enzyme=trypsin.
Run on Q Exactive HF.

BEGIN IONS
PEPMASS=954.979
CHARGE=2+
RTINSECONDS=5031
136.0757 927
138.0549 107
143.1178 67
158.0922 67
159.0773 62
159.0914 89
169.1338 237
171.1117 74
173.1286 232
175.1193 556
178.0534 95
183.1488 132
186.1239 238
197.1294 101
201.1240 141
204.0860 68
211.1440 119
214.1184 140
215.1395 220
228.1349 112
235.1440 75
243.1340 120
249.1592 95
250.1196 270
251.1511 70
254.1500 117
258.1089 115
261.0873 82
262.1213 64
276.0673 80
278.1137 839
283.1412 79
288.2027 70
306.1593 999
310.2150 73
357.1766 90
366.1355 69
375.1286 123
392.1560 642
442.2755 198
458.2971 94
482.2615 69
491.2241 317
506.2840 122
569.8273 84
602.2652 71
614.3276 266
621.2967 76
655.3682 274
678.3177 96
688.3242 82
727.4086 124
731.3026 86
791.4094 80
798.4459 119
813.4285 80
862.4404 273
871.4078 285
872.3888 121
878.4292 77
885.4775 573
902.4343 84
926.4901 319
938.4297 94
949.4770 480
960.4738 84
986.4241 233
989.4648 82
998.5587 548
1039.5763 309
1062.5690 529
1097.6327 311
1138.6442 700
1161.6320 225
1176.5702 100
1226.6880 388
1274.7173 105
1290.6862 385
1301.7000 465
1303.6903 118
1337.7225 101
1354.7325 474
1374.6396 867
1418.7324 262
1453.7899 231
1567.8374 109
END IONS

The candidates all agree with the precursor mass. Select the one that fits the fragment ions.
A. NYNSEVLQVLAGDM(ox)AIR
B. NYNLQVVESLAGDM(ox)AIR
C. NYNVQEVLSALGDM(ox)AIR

C
A count of matched b and y ions gives 9 for A, 10 for B and 15 for C.

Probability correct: 0.99
Explained peaks: 136.0757: immonium Y, 158.0922: y1-NH3, 175.1193: y1, 250.1196: a2, 261.0873: b2-NH3, 278.1137: b2, 288.2027: y2, 357.1766: internal VQE, 375.1286: b3-NH3, 392.1560: b3, 442.2755: y4-CH4SO, 491.2241: b4, 602.2652: b5-NH3, 614.3276: y6-CH4SO, 621.2967: y5, 678.3177: y6, 727.4086: y7-CH4SO, 731.3026: b6-NH3, 791.4094: y7, 798.4459: y8-CH4SO, 862.4404: y8, 885.4775: y9-CH4SO, 949.4770: y9, 960.4738: b8, 998.5587: y10-CH4SO, 1062.5690: y10, 1097.6327: y11-CH4SO, 1161.6320: y11, 1290.6862: y12, 1354.7325: y13-CH4SO, 1418.7324: y13, 1567.8374: y15-CH4SO